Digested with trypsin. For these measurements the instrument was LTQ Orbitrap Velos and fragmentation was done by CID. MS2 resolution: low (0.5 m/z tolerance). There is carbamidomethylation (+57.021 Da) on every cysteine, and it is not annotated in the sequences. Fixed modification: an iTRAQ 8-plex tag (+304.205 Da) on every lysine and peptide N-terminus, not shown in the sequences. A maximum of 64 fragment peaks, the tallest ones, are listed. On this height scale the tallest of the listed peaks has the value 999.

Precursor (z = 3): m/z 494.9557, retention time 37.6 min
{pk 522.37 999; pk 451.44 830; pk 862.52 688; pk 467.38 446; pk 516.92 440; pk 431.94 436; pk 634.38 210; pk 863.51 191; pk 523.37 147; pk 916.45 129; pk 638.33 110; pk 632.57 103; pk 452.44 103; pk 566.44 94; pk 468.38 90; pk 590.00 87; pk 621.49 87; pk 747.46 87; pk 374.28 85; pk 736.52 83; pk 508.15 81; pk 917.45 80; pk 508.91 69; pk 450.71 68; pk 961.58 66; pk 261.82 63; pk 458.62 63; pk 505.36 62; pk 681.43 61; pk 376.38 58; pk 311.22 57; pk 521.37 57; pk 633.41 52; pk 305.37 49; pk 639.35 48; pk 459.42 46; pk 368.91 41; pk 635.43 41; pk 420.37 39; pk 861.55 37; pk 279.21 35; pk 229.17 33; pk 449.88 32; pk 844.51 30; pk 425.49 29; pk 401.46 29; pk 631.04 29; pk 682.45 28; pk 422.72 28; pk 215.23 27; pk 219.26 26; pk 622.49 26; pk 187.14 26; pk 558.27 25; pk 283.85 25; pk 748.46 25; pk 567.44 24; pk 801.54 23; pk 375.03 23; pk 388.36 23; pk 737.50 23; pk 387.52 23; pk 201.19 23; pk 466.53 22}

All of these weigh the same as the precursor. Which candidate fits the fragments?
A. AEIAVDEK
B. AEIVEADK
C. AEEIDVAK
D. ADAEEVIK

C - AEEIDVAK.

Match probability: 99%
Annotation:
y1 +K 451.44
y2 +A 522.37
y3 +V 621.49
y3++ 311.22
y4 +D 736.52
y4++ 368.91
y5++ +I 425.49
b1 +A 376.38
b3 +EE 634.38
b4 +I 747.46
b4++ 374.28
b5 +D 862.52
b5++ 431.94
b6 +V 961.58
b7++ +A 516.92
b5-H2O 844.51
y1 M+1 452.44
y2 M+1 523.37
y3 M+1 622.49
b3 M+1 635.43
y4 M+1 737.50
b4 M+1 748.46
b5 M+1 863.51